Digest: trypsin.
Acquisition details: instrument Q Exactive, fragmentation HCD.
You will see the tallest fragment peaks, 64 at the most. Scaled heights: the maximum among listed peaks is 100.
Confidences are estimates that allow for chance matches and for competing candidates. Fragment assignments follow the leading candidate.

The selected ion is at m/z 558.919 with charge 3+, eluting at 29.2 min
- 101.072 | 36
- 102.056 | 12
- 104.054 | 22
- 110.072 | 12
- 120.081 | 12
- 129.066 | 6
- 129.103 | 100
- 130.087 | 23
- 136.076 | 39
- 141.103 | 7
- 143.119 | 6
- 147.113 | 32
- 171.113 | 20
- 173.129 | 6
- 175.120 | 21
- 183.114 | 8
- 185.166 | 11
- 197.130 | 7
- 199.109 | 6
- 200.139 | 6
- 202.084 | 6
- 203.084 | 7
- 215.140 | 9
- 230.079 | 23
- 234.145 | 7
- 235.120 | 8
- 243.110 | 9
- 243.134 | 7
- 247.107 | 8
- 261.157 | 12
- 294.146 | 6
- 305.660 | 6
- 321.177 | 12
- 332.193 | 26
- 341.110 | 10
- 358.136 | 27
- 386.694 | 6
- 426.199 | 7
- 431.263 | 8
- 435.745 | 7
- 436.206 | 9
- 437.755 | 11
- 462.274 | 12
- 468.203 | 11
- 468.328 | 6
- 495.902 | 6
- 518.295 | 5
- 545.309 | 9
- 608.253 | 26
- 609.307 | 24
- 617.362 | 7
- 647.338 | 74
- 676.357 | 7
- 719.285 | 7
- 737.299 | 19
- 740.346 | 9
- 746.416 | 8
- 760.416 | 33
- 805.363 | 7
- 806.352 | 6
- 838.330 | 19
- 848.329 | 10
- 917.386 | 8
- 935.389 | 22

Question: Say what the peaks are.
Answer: {"y1 +K": 147.113, "y2 +S": 234.145, "y3 +S": 321.177, "y4 +D": 436.206, "y6 +GD": 608.253, "y7 +E": 737.299, "y9 +PT": 935.389, "y9 2+": 468.203, "b2 +KA": 200.139, "b4 +VY": 462.274, "b5 +M(ox)": 609.307, "b6 +M": 740.346, "y1-H2O": 129.103, "y1-NH3": 130.087, "y7-H2O": 719.285, "y9-H2O": 917.386, "b2-NH3": 183.114, "b3-H2O 2+": 141.103, "b5-CH4SO": 545.309, "imm(E)": 102.056, "imm(M)": 104.054, "imm(Y)": 136.076}

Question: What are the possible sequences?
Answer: KAVYM(ox)MPTEGDDSSK 0.95
Probably co-isolated: DNQLSEVANK, charge 2, m/z 559.28; its peaks: b2 230.079, y2 261.157, y3 332.193, b3 358.136, y4 431.263, y6 647.338, y7 760.416